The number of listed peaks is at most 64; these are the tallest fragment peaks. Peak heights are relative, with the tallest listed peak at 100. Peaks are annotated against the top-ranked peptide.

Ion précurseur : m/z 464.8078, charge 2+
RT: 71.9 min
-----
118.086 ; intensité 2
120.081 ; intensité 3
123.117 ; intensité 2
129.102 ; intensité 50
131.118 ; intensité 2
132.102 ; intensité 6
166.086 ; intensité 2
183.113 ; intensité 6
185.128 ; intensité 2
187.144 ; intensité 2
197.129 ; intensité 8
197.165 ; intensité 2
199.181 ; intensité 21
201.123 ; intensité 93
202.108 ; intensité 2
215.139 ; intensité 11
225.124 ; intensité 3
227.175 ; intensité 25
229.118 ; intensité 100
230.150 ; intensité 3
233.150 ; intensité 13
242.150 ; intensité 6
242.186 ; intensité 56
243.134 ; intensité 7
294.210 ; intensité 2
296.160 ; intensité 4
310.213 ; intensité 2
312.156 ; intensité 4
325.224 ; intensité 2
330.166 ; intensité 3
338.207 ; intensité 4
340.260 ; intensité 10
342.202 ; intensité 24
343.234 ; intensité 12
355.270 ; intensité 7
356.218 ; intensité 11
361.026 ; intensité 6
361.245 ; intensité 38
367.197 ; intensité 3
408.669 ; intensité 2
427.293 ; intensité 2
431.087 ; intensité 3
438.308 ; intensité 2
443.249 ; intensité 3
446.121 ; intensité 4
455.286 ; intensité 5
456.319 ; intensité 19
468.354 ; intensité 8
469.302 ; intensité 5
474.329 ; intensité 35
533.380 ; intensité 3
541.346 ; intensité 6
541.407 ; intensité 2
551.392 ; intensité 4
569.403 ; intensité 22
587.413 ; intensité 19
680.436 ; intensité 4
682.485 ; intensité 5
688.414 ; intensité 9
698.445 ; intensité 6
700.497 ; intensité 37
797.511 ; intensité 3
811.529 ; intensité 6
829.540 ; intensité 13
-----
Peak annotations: {"132.102": "y1", "199.181": "int LI-CO", "201.123": "a2", "215.139": "y2-H2O", "225.124": "int EL-H2O", "227.175": "int LI", "229.118": "b2", "230.150": "int KT", "233.150": "y2", "242.186": "int LK", "243.134": "int EL", "294.210": "y5++", "338.207": "int ELI-H2O", "340.260": "int LIL", "342.202": "b3", "343.234": "y3-H2O", "355.270": "int ILK", "356.218": "int ELI", "361.245": "y3", "427.293": "a4", "455.286": "b4", "456.319": "y4-H2O", "468.354": "int LILK", "469.302": "int ELIL", "474.329": "y4", "569.403": "y5-H2O", "587.413": "y5", "682.485": "y6-H2O", "700.497": "y6", "797.511": "b7", "811.529": "y7-H2O", "829.540": "y7"}
Best hit: VELILKTI, probability 0.99
Chemical formula: C44H81N9O12; Theoretical neutral mass: 927.6005 Da; Intensity explained: 80%; Cleavages seen: 7 of 7; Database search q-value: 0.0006; Protein: ARF GTPase-activating protein GIT2 (GIT2, Q14161); Protein positions: 369-376; Protein's organism: Homo sapiens; Stretches of unproven order: none

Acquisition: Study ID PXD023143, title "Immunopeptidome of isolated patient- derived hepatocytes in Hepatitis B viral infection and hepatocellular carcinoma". Source species: Homo sapiens. The analysis was done without digesting the sample with a protease. Acquisition details: instrument Orbitrap Fusion Lumos, fragmentation HCD.